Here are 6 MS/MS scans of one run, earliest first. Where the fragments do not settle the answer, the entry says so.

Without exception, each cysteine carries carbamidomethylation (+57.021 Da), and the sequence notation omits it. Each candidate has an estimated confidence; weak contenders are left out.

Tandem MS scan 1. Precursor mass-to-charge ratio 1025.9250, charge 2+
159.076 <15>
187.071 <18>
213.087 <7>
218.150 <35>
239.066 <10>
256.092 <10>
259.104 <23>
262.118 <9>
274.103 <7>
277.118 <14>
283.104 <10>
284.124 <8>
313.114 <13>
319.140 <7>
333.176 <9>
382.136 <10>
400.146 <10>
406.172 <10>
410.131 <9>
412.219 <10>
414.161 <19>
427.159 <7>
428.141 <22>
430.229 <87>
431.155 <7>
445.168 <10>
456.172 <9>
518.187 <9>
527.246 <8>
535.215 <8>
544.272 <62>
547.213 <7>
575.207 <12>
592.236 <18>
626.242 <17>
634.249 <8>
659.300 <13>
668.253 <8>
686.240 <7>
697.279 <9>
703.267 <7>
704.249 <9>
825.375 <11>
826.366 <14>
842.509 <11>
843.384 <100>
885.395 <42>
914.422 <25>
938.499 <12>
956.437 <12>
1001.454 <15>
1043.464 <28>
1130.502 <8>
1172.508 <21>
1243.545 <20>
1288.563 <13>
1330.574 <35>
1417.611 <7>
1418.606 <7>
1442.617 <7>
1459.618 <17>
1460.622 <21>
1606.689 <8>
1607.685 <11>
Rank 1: no peptide assigned
Observed mass: 2049.835 Da

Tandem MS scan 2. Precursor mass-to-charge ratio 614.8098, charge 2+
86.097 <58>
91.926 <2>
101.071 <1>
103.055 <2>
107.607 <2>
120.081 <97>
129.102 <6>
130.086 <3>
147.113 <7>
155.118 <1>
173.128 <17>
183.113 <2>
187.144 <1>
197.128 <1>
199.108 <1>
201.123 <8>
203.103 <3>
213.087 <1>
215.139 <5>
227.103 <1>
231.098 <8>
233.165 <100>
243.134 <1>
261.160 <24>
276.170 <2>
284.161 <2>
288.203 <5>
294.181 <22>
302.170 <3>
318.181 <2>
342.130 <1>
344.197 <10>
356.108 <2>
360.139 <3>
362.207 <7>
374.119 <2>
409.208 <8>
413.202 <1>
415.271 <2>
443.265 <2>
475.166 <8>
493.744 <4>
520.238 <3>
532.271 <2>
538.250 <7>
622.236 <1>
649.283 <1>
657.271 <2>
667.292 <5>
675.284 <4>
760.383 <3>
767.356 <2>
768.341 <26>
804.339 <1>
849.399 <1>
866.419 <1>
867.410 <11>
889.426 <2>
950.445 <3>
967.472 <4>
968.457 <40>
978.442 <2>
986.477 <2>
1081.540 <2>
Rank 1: FITVTEQ[+0.9840]DFK 99%
Modified residues: deamidation on Q7; Formula: C57H85N11O19; Protein: Alkyl hydroperoxide reductase C (Cthe_1965, A3DGV4); Observed mass: 1227.605 Da; Stretches of unproven order: none
Assigned peaks:
ion	m/z
a2	233.165
imm. F	120.081
imm. L/I	86.097
y8	968.457
y6	768.341
b2	261.160
y2	294.181
int. TV-CO	173.128
y7	867.410
b3-H2O	344.197
y3	409.208
int. TV	201.123
int. TEQ[+0.9840]D	475.166
int. TE	231.098
y1	147.113
b3	362.207
y4	538.250
y1-H2O	129.102
int. IT	215.139
y5	667.292
int. TEQ[+0.9840]	360.139
int. TE-CO	203.103
y4-H2O	520.238
y1-NH3	130.086
y8-H2O	950.445
int. TVT	302.170
b4-H2O	443.265
y9-H2O^2	532.271
int. EQ[+0.9840]D-H2O	356.108
y2-H2O	276.170
int. TV-H2O	183.113
y9	1081.540
int. TVT-H2O	284.161
int. EQ[+0.9840]D	374.119
int. IT-H2O	197.128
int. TEQ[+0.9840]-H2O	342.130
int. TE-H2O	213.087
int. IT-CO	187.144
y7-H2O	849.399
y5-H2O	649.283

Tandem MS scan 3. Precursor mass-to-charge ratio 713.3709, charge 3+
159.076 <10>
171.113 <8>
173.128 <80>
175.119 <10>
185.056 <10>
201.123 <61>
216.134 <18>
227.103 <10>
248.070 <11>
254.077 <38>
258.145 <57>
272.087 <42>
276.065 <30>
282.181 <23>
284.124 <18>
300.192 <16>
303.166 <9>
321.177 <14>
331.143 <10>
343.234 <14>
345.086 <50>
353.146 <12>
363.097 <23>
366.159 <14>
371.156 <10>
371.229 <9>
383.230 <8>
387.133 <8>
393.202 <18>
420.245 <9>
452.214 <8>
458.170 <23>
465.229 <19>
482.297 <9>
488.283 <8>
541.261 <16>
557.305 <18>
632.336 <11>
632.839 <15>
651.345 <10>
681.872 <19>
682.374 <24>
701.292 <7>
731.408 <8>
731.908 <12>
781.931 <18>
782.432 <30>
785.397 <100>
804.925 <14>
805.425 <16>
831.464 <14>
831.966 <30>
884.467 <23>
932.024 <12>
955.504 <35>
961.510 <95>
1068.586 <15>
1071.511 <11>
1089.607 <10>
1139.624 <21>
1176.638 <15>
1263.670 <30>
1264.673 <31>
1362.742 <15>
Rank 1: DCSIVTVVSSKPNVYALER via the M+1 peak 99%
Modified residues: only the fixed ones; Formula: C92H153N25O31S; Protein: Phosphoribosylglycinamide formyltransferase (purN, A3DEV0); Observed mass: 2137.091 Da (M+1 peak); Stretches of unproven order: D1-C2, P12-V14, A16-E18
Assigned peaks:
ion	m/z
y8	961.510
b3-H2O	345.086
y11 iso1	1264.673
y15^2 iso1	831.966
y11	1263.670
b2	276.065
y14^2 iso1	782.432
y12^2 iso1	682.374
b3	363.097
int. SIV-H2O	282.181
b4-H2O	458.170
y12^2	681.872
y14^2	781.931
int. SIV	300.192
y11^2 iso1	632.839
y12	1362.742
y10	1176.638
y15^2	831.464
y13^2 iso1	731.908
a2	248.070
y11^2	632.336
y5	651.345
y1	175.119
y9	1089.607
int. SSK	303.166
y13^2	731.408
y4	488.283

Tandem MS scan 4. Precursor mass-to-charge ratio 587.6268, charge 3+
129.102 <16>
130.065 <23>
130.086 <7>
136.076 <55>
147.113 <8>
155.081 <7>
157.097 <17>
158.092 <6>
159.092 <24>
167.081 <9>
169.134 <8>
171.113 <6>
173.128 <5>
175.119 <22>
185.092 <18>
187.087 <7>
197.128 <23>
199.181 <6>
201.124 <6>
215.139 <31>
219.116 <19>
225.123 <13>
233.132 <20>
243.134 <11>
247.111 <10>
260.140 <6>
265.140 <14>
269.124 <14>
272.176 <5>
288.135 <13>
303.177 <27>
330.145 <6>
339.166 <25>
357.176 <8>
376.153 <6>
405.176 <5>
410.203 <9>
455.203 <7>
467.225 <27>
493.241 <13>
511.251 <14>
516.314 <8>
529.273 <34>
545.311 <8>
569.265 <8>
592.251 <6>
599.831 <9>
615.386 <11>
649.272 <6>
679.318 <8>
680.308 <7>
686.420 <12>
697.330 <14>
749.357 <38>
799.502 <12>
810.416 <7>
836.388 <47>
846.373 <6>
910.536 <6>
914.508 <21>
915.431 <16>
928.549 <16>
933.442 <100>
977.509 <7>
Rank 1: Q[+0.9840]LNATWLPSYGPEQR 98%
Modified residues: deamidation on Q1; Formula: C79H117N21O25; Protein: Ketoisovalerate oxidoreductase subunit VorA (VOR) (2-oxoisovalerate oxidoreductase alpha chain) (2-oxoisovalerateferredoxin reductase subunit alpha) (COPRO5265_0787, B5Y8N7); Observed mass: 1759.859 Da; Stretches of unproven order: Q1-L2, A4-L7, Y10-G11, P12-E13
Assigned peaks:
ion	m/z
y8	933.442
imm. Y	136.076
y7	836.388
y6	749.357
y4	529.273
a2	215.139
y2	303.177
y8^2	467.225
b3-H2O	339.166
imm. W	159.092
y1	175.119
int. PS	185.092
int. PS-CO	157.097
y8-H2O	915.431
b5-H2O	511.251
b6-H2O	697.330
y4^2	265.140
b2-H2O	225.123
int. TW	288.135
b2	243.134
int. PS-H2O	167.081
b4-H2O	410.203
y5-NH3	569.265
b3	357.176
int. GP	155.081
b7-H2O	810.416
y1-NH3	158.092
int. TW-CO	260.140
int. PSYG	405.176

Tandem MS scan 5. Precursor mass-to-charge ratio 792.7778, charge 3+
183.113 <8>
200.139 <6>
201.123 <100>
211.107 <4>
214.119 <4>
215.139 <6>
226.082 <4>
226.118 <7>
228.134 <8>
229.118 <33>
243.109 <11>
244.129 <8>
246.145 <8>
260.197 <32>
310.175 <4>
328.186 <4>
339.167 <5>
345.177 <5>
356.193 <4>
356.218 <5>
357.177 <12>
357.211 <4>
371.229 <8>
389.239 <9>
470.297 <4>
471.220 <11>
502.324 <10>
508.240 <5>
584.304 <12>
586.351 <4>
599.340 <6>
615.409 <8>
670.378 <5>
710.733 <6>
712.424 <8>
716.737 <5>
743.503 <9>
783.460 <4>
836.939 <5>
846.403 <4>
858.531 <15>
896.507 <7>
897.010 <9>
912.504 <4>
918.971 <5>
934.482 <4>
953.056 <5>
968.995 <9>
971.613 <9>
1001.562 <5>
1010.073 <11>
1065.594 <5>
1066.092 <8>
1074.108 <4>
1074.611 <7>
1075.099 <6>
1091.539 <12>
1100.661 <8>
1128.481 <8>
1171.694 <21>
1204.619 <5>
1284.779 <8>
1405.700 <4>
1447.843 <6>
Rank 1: DIQNLTDKYIAEIDKLIEIK via the M+1 peak 99%
Modified residues: none; Formula: C107H179N25O35; Protein: Ribosome-recycling factor (frr, A3DE56); Observed mass: 2375.312 Da (M+1 peak); Stretches of unproven order: D1-I2, T6-K8, I19-K20
Assigned peaks:
ion	m/z
a2	201.123
b2	229.118
y2	260.197
y10	1171.694
y7	858.531
b9	1091.539
b3	357.177
b5	584.304
int. QN	243.109
b4	471.220
y17^2	1010.073
y4	502.324
y15^2 iso1	897.010
y8	971.613
y3	389.239
y6	743.503
y3-H2O	371.229
int. DK	244.129
y5	615.409
y11	1284.779
y18-NH3^2 iso1	1066.092
y9	1100.661
int. NL	228.134
y15^2	896.507
y18^2 iso1	1074.611
int. NL-CO	200.139
y12	1447.843
int. LT	215.139
y18-NH3^2	1065.594
b3-H2O	339.167
b10	1204.619
int. TDKY	508.240
int. LIE	356.218
y16^2	953.056
int. TDK	345.177
y17-NH3^2	1001.562
int. IDKL	470.297
int. IDK	357.211
b2-H2O	211.107
int. IQN	356.193
y10^2	586.351
y18^2	1074.108

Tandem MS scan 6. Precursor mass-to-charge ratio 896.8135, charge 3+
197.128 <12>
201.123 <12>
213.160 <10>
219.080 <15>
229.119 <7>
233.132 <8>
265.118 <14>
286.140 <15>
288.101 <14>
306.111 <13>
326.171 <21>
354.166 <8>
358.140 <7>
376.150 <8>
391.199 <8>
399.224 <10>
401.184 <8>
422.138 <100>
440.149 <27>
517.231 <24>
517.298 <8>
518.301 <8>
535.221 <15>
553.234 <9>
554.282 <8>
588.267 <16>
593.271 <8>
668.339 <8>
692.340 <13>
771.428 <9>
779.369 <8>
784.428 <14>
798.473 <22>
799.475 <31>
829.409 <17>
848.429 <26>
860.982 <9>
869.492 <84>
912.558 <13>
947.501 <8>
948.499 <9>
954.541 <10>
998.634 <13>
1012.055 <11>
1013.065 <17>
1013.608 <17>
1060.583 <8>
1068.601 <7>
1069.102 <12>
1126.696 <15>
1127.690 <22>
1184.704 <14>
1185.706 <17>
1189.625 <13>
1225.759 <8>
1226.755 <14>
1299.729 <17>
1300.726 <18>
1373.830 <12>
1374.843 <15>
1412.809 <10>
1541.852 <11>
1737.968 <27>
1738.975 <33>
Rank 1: EYM[+15.9949]LIDGIPVEIN[+0.9840]GEKNLLELIR 99%
Modified residues: oxidation on M3 and deamidation on N13; Formula: C120H198N28O39S; Protein: Hydrogenase, Fe-only (Cthe_0430, A3DCI9); Observed mass: 2687.419 Da; Stretches of unproven order: E1-M3, G7-I8, P9-V10, K16-R23
Assigned peaks:
ion	m/z
b3-H2O	422.138
y15^2	869.492
y15 iso1	1738.975
b3	440.149
y15	1737.968
y9	1127.690
int. PVE	326.171
y11 iso1	1300.726
y10 iso1	1185.706
y11	1299.729
b4-H2O	535.221
int. IDG	286.140
y10	1184.704
a2	265.118
y8	998.634
y19^2 iso1	1069.102
y18^2	1012.055
y13	1541.852
y12	1412.809
y17^2	954.541
int. LIDG	399.224
y15-NH3^2	860.982
b4	553.234
y13^2	771.428
b3-CH4SO	376.150
int. PVEIN[+0.9840]	554.282
y19^2	1068.601

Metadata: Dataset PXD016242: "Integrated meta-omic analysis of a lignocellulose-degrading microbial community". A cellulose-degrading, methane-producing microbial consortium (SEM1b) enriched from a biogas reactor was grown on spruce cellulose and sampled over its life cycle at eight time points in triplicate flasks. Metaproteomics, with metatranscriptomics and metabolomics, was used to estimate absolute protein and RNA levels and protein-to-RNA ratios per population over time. The sample: organism: SEM1b microbial consortium (Ruminiclostridium thermocellum, Coprothermobacter proteolyticus, Methanothermobacter thermautotrophicus and others); material: cells from culture; medium: spruce cellulose medium; time: 13 h. The peptides result from digestion with trypsin. The fragmentation method was HCD, and the measurements were made on Q Exactive.